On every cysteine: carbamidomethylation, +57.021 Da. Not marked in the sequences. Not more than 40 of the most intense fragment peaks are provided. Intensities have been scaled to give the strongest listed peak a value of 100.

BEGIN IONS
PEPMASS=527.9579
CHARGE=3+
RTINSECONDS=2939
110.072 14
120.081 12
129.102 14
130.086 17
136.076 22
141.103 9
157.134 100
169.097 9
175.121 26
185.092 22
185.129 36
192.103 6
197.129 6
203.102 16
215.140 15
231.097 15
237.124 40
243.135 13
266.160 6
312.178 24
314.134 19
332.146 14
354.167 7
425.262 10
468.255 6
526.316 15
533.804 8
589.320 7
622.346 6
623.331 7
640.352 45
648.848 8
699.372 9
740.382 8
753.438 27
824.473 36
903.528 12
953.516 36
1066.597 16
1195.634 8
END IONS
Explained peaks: 175.121 (y1 +R), 312.178 (y2 +H), 425.262 (y3 +L), 640.352 (y5 +NT), 753.438 (y6 +L), 824.473 (y7 +A), 953.516 (y8 +E), 1066.597 (y9 +L), 533.804 (y9(2+)), 1195.634 (y10 +E), 648.848 (y11(2+) +T), 699.372 (y12(2+) +T), 185.129 (b2 +AL), 622.346 (y5-H2O), 623.331 (y5-NH3), 468.255 (y8-H2O(2+)), 589.320 (y10-H2O(2+)), 740.382 (b7-H2O), 157.134 (a2), 185.092 (int. TT-H2O), 197.129 (int. LT-H2O), 203.102 (int. TT), 215.140 (int. LT), 231.097 (int. TE), 243.135 (int. EL), 314.134 (int. TTE-H2O), 332.146 (int. TTE), 110.072 (H immonium)
Best hit: ALTTELEALNTLHR (99%)
Chemical formula: C68H116N20O23
Calculated mass: 1580.8522 Da
Precursor mass error: -0.2 ppm
Source protein: Translocation protein sec72 (BJF96_g6500, A0A2J8D611)
Protein positions: 29-42
Measured neutral mass: 1580.852 Da
Stretches of unproven order: A1-L2, N10-T11

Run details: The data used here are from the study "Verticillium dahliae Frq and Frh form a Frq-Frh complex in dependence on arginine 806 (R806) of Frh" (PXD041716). The material is from Verticillium dahliae JR2. Recorded for this sample: strain: JR2; material: mycelium; medium: simulated xylem medium (liquid); time: 2 days. Protease: trypsin. Spectra from Q Exactive HF, fragmentation method HCD.